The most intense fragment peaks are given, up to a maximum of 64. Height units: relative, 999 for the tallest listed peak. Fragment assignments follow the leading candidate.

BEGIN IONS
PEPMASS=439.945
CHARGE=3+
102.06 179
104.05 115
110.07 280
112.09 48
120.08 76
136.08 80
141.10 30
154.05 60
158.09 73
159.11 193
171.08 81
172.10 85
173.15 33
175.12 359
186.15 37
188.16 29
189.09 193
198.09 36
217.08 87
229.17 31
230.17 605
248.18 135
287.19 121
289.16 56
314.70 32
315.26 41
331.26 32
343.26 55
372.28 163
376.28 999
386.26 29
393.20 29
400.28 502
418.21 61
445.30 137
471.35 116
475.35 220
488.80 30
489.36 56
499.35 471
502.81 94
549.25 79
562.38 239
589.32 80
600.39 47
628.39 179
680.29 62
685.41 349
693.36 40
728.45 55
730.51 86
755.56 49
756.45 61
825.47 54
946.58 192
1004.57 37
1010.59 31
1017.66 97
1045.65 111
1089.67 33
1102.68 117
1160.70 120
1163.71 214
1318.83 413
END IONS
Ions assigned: 376.28 is y1 +K(tmt); 475.35 is y2 +V; 562.38 is y3 +S; 287.19 is b1 +(tmt)-G; 400.28 is b2 +L; 499.35 is b3 +V; 628.39 is b4 +E; 685.41 is b5 +G; 756.45 is b6 +A; 825.47 is b7-H2O; 372.28 is a2; 471.35 is a3; 600.39 is a4; 728.45 is a6; 102.06 is imm(E); 230.17 is cleaved tag
Candidate: (tmt)-GLVEGASVK(tmt) (prob. 99%)
Mods: a TMT 6/10/11-plex tag on the N-terminus and a TMT 6/10/11-plex tag on K9; Calculated monoisotopic mass: 1316.8069 Da; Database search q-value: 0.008; Source protein: Nestin (NES, P48681); Species: Homo sapiens

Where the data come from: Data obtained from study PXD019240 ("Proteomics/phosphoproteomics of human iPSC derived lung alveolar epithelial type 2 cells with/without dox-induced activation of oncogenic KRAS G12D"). Species: Homo sapiens. Experimental condition: strain: iPSC line with NKX2-1 GFP and SFTPC tdTomato reporters; material: iPSC-derived alveolar epithelial type 2 cells; genotype: doxycycline-inducible KRAS G12D in AAVS1; extract: whole proteome; tmt mix: doxycycline vs vehicle. Cleavage enzyme: trypsin. The mass spectrometer was Q Exactive HF-X. Where isotope peaks gave a fragment's charge, it was converted to its singly charged m/z.